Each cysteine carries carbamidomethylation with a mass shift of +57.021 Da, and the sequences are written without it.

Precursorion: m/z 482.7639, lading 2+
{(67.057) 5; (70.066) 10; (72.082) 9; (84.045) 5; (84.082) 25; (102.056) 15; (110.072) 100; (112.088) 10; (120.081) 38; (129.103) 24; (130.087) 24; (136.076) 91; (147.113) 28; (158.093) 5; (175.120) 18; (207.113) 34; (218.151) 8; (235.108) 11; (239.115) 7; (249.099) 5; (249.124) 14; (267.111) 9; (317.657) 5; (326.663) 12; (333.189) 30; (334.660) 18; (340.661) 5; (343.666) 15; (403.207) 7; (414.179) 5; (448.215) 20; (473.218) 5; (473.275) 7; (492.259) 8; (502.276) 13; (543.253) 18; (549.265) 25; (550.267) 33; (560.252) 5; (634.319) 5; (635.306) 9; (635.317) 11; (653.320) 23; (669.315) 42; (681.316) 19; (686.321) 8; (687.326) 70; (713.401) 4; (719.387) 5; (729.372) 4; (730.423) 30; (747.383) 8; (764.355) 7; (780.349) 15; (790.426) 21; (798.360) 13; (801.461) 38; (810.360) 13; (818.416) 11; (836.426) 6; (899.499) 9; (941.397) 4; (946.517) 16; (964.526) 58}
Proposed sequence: YATRPGTAK
How sure: 0.99
Other candidates: none
Mods: none
Calculated mass: 963.5138 Da
Precursor error: -0.6 ppm
Explained intensity: 39%
Bonds covered: 5 of 8
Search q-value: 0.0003
Source protein: ATP phosphoribosyltransferase (hisG, A0ABY3ZBY5)
Protein's organism: Streptomyces rimosus
Measured neutral mass: 963.513 Da
Stretches of unproven order: T3-R4, P5-T7
Fragment annotation: 70.066 [P immonium], 84.082 [K-NH3 immonium], 112.088 [R-NH3 immonium], 129.103 [y1-H2O], 130.087 [y1-NH3], 136.076 [Y immonium], 147.113 [y1], 207.113 [a2], 218.151 [y2], 235.108 [b2], 473.275 [y5], 492.259 [b4], 713.401 [y7-NH3], 719.387 [a7], 729.372 [b7-H2O], 730.423 [y7], 747.383 [b7], 790.426 [a8], 801.461 [y8], 818.416 [b8], 964.526 [parent]

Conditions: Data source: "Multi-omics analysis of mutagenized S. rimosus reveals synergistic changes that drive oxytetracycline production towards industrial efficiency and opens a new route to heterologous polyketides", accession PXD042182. Source organism: Streptomyces rimosus subsp. rimosus. Sample details: material: cells. The peptides result from digestion with trypsin. Tandem mass spectra were obtained on Q Exactive HF. These are deconvoluted peaks, so an ion of higher charge, the precursor included, can appear at its 1+ m/z.